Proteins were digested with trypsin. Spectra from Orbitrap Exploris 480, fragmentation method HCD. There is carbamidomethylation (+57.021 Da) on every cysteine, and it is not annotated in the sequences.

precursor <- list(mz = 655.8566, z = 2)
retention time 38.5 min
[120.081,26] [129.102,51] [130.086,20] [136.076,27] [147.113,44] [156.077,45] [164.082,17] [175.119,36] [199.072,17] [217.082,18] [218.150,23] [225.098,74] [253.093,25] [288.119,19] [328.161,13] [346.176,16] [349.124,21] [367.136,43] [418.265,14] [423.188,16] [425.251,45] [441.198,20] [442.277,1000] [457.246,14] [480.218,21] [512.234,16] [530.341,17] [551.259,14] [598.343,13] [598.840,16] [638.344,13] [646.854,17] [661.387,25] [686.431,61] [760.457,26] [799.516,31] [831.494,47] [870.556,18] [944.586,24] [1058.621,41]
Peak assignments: y(1)-H2O at 129.102 | y(1)-NH3 at 130.086 | y(1) at 147.113 | y(2) at 218.150 | a(2) at 225.098 | b(2) at 253.093 | b(3)-H2O at 349.124 | b(3) at 367.136 | y(4) at 418.265 | b(4) at 480.218 | b(5) at 551.259 | y(12) 2+ at 598.343 | y(12) 2+ iso1 at 598.840 | precursor-H2O 2+ at 646.854 | y(7) at 661.387 | y(8) at 760.457 | y(9) at 831.494 | y(10) at 944.586 | y(11) at 1058.621
What it could be:
1) N[Deamidated]HNLAVTAASLAK [confident, 99%]
Calculated mass: 1309.6990 Da
Explained intensity: 27%
Bond coverage: 9 of 12
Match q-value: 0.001